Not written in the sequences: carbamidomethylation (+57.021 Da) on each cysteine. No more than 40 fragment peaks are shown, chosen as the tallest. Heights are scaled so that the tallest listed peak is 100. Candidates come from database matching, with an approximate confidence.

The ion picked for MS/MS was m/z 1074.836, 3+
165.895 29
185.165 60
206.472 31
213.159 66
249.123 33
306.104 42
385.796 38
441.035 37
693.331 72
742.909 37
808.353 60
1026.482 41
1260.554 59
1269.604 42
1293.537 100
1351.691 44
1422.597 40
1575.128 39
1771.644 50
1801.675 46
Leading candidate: LVITNYPEGKGEWLEAENNQEDENAGFR
Confidence: 60%
Next best: none
Measured neutral mass: 3221.486 Da
Annotated peaks:
y11 1293.537
y6 693.331
b2 213.159
y7 808.353
a2 185.165
y12 1422.597

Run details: This sample is of Flavobacterium johnsoniae UW101 origin. Experimental condition: strain: UW101; extract: SDS-PAGE gel bands, trypsin digest. The enzyme used for digestion was trypsin. MS used: Orbitrap Fusion Lumos.